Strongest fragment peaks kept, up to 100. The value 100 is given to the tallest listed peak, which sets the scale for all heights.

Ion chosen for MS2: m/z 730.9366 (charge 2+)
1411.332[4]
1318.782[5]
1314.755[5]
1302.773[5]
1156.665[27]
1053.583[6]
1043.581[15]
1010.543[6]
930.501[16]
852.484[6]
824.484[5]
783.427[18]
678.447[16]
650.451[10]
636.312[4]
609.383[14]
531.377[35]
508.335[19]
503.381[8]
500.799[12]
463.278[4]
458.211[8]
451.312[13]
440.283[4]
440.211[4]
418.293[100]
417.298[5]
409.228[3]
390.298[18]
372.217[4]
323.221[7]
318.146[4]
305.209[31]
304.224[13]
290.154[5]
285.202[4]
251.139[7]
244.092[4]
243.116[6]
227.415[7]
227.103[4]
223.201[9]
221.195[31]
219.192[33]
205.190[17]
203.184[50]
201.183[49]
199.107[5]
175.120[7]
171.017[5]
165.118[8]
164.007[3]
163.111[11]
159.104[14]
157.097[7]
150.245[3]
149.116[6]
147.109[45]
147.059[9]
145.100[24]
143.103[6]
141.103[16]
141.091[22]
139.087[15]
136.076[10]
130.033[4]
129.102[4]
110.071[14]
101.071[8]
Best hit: [iTRAQ8plex]-LLFC[Propionamide]TGK[iTRAQ8plex] [65%]; else [iTRAQ8plex]-LIFC[Propionamide]TGK[iTRAQ8plex] [25%]
Measured neutral mass: 1459.859 Da
Peaks accounted for for the first candidate: 418.293: b1, 531.377: b2, 305.209: intact tag, 508.335: y2, 390.298: a1, 783.427: y4, 678.447: b3, 930.501: y5, 1043.581: y6, 609.383: y3, 451.312: y1, 650.451: a3, 503.381: a2, 852.484: b4, 1010.543: b6

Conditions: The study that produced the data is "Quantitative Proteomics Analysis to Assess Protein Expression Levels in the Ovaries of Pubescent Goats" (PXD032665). The sample was sourced from Capra hircus. Sample conditions: strain: Anhui white goat; material: ovary; itraq mix: prepubertal and pubertal ovaries. Protease for the digest: trypsin. The peptides were measured on Q Exactive HF.